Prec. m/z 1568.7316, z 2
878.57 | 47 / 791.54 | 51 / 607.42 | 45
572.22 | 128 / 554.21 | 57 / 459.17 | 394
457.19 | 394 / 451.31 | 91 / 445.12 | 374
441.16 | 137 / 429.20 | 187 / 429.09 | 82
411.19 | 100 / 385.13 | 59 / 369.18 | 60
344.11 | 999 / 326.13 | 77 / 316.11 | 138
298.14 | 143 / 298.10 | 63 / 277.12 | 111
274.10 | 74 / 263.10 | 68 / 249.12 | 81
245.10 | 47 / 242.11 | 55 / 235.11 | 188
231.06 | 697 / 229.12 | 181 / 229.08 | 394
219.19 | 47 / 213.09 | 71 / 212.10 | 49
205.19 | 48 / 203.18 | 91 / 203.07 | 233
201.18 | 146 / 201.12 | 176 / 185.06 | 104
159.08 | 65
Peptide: [Acetyl]-ADDLDFETGDAGASATFPM[Oxidation]QC[Carbamidomethyl]SALRK[iTRAQ8plex], high
Calculated monoisotopic mass: 3135.4432 Da
Error: +1.7 ppm
Backbone bonds with an ion: 8 of 25
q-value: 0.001
Measured neutral mass: 3135.449 Da
Order not fixed by the main ion series: A1-D2, F6-C21, A23-L24
What each peak is: b3 = 344.11, internal DDLD = 459.17, b2 = 229.08, b4 = 457.19, a4 = 429.20, a3 = 316.11, b5 = 572.22, y1 = 451.31, internal TGD = 274.10, b5-H2O = 554.21, y4 = 791.54, y5 = 878.57, y2 = 607.42

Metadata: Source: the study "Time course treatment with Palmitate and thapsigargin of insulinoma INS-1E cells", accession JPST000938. The sample was taken from Rattus rattus. Recorded for this sample: material: INS-1E insulinoma cells; strain: INS-1E. Proteolytic enzyme: trypsin. MS instrument: LTQ Orbitrap Velos | fragmentation: HCD.